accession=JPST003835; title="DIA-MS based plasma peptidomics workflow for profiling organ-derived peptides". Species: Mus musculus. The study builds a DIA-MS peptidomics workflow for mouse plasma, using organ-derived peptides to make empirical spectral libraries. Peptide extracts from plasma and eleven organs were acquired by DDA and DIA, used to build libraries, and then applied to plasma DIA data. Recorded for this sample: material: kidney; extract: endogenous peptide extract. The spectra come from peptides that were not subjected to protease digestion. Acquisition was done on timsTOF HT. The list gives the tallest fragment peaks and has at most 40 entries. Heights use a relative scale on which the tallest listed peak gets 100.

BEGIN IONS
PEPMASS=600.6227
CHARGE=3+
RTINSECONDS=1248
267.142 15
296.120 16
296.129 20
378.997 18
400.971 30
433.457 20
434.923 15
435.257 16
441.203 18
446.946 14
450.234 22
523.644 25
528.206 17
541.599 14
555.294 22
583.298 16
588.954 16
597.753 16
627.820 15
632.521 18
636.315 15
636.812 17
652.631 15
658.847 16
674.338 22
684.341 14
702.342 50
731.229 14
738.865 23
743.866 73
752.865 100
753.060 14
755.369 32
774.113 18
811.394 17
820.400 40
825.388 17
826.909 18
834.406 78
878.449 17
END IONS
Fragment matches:
296.120  y2 +YN
528.206  y4 +MT
450.234  b4
684.341  b6 +FS
755.369  b7 +A
555.294  b10++ +TPR
636.812  b11++ +Y
702.342  b12++ +M
752.865  b13++ +T
834.406  b14++ +Y
627.820  b11-H2O++
743.866  b13-H2O++
825.388  b14-H2O++
Assignment: SYAKFSATPRYMTYN (high)
Modified residues: none; Precursor error: +6.3 ppm; Share of listed intensity explained: 49%; Backbone bonds with an ion: 8 of 14; Organism: Mus musculus; Measured neutral mass: 1798.846 Da; Order not fixed by the main ion series: S1-K4, F5-S6, T8-R10